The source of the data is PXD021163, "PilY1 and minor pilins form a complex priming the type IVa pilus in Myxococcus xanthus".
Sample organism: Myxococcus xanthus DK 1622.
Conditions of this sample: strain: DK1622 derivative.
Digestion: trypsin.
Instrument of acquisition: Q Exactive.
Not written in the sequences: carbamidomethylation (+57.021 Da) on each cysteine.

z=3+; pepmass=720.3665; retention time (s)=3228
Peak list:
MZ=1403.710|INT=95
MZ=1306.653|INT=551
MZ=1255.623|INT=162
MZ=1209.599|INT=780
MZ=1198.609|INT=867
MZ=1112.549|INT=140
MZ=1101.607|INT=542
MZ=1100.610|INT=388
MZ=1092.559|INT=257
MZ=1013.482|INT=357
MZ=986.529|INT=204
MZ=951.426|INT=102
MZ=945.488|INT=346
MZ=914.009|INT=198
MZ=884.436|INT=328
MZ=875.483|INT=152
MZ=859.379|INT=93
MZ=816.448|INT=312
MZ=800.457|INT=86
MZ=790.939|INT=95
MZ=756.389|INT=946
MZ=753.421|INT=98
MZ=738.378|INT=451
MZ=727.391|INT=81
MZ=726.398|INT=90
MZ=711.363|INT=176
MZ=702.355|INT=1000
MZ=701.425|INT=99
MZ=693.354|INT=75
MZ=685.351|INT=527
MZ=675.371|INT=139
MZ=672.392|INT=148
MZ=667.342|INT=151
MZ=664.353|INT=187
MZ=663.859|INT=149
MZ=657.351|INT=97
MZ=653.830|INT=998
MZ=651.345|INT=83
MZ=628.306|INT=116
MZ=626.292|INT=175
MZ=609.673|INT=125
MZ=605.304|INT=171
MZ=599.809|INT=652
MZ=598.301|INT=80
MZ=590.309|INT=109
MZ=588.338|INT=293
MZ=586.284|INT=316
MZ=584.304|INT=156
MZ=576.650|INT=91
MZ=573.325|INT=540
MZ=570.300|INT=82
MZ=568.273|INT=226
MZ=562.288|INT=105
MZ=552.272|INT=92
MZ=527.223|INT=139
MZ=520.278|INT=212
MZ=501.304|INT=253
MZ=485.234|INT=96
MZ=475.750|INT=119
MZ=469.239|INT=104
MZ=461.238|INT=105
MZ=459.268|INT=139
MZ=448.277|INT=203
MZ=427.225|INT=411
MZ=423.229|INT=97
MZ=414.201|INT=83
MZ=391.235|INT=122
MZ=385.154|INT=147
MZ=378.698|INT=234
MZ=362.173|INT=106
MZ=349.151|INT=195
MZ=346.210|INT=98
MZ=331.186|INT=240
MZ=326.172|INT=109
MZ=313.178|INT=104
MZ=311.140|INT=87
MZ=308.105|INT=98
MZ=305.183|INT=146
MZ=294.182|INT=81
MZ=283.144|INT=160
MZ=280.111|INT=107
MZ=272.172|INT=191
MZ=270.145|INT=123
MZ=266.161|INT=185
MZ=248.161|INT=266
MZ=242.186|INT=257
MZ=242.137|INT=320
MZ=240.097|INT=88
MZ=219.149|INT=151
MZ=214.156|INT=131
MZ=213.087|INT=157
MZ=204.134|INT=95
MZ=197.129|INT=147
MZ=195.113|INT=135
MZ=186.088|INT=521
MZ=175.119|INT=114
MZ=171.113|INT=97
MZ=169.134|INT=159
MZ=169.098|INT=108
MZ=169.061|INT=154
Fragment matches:
y2	248.16
y4	448.28
y6	664.35
y8	884.44
y9	1013.48
y10	1112.55
y11	1209.60
y11++	605.30
y12	1306.65
y12++	653.83
y13	1403.71
y13++	702.36
y19++	945.49
b3	270.15
b7	586.28
b8	685.35
b9	756.39
y13-H2O++	693.35
b7-H2O	568.27
b8-H2O	667.34
b9-H2O	738.38
a2	171.11
PPV internal	294.18
PVE internal	326.17
PPPV internal	391.24
PATGS internal	414.20
PATGSA internal	485.23
PPPVE internal	520.28
Rank 1: TPATGSAVAPPPVEYGTDSITK (very strong)
Mods: none; Precursor mass error: -0.8 ppm; Share of listed intensity explained: 41%; Backbone bonds with an ion: 12 of 21; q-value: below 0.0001; Protein: DNA gyrase subunit B (gyrB, O33367); Residues: 4-25; Taxon: Myxococcus xanthus; Observed mass: 2158.078 Da; Residues whose order the peaks leave open: T1-A3, T4-A7, Y15-G16, T17-D18, S19-I20, T21-K22